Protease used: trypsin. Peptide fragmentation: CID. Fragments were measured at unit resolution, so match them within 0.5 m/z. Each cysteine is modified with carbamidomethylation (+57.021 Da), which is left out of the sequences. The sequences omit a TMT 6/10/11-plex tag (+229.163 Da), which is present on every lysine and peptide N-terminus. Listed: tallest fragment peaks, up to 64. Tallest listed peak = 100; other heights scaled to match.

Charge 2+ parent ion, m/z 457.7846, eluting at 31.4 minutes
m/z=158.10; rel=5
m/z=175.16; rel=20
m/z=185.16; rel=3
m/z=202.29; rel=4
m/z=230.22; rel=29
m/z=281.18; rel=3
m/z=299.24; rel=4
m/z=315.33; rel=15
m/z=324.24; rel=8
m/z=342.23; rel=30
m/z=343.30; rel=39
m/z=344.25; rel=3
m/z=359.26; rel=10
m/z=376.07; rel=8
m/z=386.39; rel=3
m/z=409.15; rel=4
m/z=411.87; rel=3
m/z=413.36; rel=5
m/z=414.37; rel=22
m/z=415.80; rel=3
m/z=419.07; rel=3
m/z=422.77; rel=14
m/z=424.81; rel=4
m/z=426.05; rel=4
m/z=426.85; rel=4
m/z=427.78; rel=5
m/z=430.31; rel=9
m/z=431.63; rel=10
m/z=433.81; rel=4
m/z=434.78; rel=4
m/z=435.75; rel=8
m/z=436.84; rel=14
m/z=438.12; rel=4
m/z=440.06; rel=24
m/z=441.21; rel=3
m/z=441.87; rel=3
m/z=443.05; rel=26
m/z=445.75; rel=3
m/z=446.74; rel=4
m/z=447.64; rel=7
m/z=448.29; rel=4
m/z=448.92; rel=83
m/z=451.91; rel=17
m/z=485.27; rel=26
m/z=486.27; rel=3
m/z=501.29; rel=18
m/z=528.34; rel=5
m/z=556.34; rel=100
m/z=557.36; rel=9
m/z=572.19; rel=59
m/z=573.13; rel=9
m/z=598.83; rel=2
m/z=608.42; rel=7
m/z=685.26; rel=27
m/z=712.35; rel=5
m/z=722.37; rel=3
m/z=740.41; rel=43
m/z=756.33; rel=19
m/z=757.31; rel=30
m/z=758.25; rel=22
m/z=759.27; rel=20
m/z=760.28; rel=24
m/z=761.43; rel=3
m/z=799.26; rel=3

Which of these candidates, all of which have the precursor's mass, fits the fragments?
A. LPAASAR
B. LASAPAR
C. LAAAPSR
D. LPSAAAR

Option C, LAAAPSR.

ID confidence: very strong
Peak labels:
b4	556.34
precursor-H2O 2+	448.92
y6	572.19
b6	740.41
b1	343.30
y3-NH3	342.23
b3	485.27
b2	414.37
y1	175.16
y5	501.29
a1	315.33
y3	359.26
y4	430.31
y6 isotope	573.13
b4 isotope	557.36
a4	528.34
y1-NH3	158.10
a2	386.39
b3 isotope	486.27
b6-H2O	722.37